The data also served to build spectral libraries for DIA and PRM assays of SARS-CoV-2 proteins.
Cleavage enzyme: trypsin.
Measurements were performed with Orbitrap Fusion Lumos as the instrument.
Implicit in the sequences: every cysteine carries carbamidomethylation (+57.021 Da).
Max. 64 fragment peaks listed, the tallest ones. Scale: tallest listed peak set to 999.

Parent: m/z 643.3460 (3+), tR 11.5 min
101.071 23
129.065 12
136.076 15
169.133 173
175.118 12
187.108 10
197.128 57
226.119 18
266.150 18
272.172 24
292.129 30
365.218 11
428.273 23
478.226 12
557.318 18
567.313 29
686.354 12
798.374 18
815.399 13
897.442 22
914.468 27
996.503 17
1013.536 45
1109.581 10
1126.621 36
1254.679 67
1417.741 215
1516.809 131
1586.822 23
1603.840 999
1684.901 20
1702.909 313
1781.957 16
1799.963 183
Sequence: GAPVSVYQIVVEEERPR (0.99)
Modified residues: none | Calculated monoisotopic mass: 1927.0163 Da | Error: -0.1 ppm | Matched intensity: 97% | Precursor neutral mass: 1927.016 Da
Identified fragments:
m/z 101.071: a2
m/z 129.065: b2
m/z 136.076: immonium Y
m/z 169.133: int(PV-CO)
m/z 175.118: y1
m/z 187.108: int(VS)
m/z 197.128: int(PV)
m/z 226.119: b3
m/z 272.172: y2
m/z 292.129: int(YQ)
m/z 428.273: y3
m/z 478.226: int(SVYQ)
m/z 557.318: y4
m/z 686.354: y5
m/z 798.374: y6-NH3
m/z 815.399: y6
m/z 897.442: y7-NH3
m/z 914.468: y7
m/z 996.503: y8-NH3
m/z 1013.536: y8
m/z 1126.621: y9
m/z 1254.679: y10
m/z 1417.741: y11
m/z 1516.809: y12
m/z 1586.822: y13-NH3
m/z 1603.840: y13
m/z 1684.901: y14-H2O
m/z 1702.909: y14
m/z 1781.957: y15-H2O
m/z 1799.963: y15